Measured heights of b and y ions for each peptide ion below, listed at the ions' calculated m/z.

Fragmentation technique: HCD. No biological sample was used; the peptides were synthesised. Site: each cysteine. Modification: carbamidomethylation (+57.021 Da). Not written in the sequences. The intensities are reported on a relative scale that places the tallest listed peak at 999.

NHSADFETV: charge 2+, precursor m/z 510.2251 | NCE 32
110.071[194] Imm-H;
118.086[999] y1;
219.134[757] y2;
252.109[709] b2;
339.141[207] b3;
410.178[115] b4;
525.205[637] b5;
672.274[642] b6;
801.316[640] b7;
902.364[92] b8

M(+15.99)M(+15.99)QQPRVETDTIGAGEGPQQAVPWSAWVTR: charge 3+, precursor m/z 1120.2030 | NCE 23
175.119[50] y1;
276.167[45] y2;
375.235[51] y3;
501.761[69] y8 2+;
551.195[43] b4;
561.314[66] y4;
632.352[27] y5;
675.295[22] b11 2+;
719.383[53] y6;
760.348[41] b13 2+;
763.399[112] y13 2+;
791.910[118] y14 2+;
795.866[38] b14 2+;
884.942[68] y16 2+;
888.898[44] b16 2+;
905.463[26] y7;
917.409[46] b17 2+;
948.971[52] y18 2+;
1002.516[999] y8;
1005.513[39] y19 2+;
1093.994[63] b20 2+;
1101.584[177] y9;
1129.512[150] b21 2+;
1172.621[94] y10;
1179.047[297] b22 2+;
1300.680[36] y11;
1462.667[69] b12;
1519.688[31] b13;
1525.791[47] y13;
1590.725[54] b14;
1592.745[44] b29 2+;
1776.789[43] b16;
1833.811[32] b17

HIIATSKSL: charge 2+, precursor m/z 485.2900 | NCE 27
110.071[350] Imm-H;
132.102[542] y1;
219.134[354] y2;
251.150[999] b2;
347.229[99] y3;
364.234[186] b3;
376.227[64] b7 2+;
419.743[311] b8 2+;
434.261[81] y4;
535.309[90] y5;
536.319[164] b5;
606.346[295] y6;
623.351[208] b6;
719.430[892] y7;
751.446[190] b7;
832.514[196] y8

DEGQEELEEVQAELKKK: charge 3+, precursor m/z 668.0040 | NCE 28
147.113[132] y1;
245.077[377] b2;
275.208[71] y2;
302.098[62] b3;
403.303[24] y3;
430.157[62] b4;
472.300[37] y8 2+;
516.387[39] y4;
536.822[39] y9 2+;
559.199[19] b5;
601.343[107] y10 2+;
645.429[38] y5;
657.885[201] y11 2+;
716.466[86] y6;
722.406[255] y12 2+;
786.928[535] y13 2+;
844.525[106] y7;
850.957[85] y14 2+;
879.468[999] y15 2+;
943.594[49] y8;
943.989[74] y16 2+;
1059.411[26] b9;
1072.636[33] y9;
1201.679[26] y10

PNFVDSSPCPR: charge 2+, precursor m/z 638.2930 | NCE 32
175.119[107] y1;
212.103[999] b2;
272.172[78] y2;
359.171[585] b3;
458.240[82] b4;
529.255[278] y4;
573.267[73] b5;
616.287[210] y5;
703.319[598] y6;
818.346[962] y7;
917.415[570] y8;
1064.483[506] y9;
1178.526[236] y10

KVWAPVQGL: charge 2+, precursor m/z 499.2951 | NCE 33
132.102[999] y1;
189.123[788] y2;
291.674[166] b5 2+;
317.182[284] y3;
414.250[171] b3;
416.250[72] y4;
485.287[937] b4;
513.303[189] y5;
582.340[242] b5;
584.340[78] y6;
681.408[656] b6;
809.467[160] b7;
866.488[225] b8

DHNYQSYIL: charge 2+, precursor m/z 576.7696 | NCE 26
132.102[226] y1;
245.186[292] y2;
367.136[52] b3;
373.149[127] b6 2+;
454.680[56] b7 2+;
530.199[68] b4;
658.258[220] b5;
745.290[505] b6;
908.353[999] b7;
1021.437[322] b8